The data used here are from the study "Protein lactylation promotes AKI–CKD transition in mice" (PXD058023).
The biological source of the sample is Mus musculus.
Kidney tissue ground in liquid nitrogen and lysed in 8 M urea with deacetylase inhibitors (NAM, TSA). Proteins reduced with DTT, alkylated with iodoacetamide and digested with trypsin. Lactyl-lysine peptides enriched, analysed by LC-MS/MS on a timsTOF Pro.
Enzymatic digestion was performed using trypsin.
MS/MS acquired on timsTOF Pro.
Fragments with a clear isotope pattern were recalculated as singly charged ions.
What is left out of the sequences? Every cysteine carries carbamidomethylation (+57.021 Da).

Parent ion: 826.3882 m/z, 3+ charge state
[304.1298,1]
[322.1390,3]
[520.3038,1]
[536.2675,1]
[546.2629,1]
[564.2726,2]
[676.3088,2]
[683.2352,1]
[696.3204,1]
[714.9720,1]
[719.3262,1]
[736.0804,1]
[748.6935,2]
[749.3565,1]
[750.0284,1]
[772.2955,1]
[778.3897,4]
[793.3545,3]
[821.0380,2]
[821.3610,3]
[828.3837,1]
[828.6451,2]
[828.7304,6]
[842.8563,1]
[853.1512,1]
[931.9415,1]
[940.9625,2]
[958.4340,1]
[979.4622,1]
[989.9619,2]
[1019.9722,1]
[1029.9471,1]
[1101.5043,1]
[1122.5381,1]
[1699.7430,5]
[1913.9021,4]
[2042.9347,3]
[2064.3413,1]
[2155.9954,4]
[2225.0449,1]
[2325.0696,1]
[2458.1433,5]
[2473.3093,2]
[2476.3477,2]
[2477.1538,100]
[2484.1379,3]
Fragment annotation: 793.35 [y13^2], 1699.74 [y14 +N], 1913.90 [y15 +K[+86.0368]], 2042.93 [y16 +E], 2156.00 [y17 +I], 322.14 [b3 +YAS], 564.27 [b5 +IE], 778.39 [b6 +K[+86.0368]], 1101.50 [b18^2], 2225.04 [y18-H2O], 304.13 [b3-H2O], 546.26 [b5-H2O], 536.27 [a5], 2477.15 [precursor]
Likeliest peptide: YASIEK[+86.0368]NGEFFM[+15.9949]SPHDFVTR
Est. probability: 40%